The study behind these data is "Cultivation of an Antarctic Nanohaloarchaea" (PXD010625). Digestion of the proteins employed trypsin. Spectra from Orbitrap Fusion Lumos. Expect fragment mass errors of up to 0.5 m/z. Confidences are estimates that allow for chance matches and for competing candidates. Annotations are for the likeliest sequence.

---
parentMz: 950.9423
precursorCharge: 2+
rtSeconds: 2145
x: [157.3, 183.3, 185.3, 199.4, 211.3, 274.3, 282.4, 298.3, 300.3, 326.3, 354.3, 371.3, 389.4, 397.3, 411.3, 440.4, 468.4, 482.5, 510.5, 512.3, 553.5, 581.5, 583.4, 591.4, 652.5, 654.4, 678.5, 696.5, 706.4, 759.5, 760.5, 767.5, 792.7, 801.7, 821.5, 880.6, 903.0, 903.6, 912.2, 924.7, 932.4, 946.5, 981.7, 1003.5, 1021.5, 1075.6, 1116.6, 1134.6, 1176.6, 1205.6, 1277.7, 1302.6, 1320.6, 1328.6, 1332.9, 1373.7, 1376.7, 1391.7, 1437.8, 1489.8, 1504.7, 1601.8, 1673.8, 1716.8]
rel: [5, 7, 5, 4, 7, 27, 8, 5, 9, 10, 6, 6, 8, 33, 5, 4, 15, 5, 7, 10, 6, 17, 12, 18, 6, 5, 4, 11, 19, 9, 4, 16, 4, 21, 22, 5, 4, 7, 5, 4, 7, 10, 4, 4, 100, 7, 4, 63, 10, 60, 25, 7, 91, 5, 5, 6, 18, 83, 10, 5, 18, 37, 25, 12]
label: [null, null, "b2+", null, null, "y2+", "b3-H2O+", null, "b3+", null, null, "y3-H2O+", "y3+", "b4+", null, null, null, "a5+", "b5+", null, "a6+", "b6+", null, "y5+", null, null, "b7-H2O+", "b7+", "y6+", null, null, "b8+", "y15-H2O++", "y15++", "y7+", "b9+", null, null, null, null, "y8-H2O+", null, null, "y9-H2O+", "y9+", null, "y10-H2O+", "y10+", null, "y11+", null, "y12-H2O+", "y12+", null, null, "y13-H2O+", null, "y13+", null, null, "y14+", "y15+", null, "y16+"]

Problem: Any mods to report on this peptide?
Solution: Modifications to report: none.

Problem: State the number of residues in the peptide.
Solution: A total of 18 residues.

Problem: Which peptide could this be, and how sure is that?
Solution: AIDPLADALAEDDSDDVR (99%)

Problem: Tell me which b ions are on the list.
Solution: b2, b3, b4, b5, b6, b7, b8 and b9.

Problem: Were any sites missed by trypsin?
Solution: None.

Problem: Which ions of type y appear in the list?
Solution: y2, y3, y5, y6, y7, y9, y10, y11, y12, y13, y14, y15 and y16.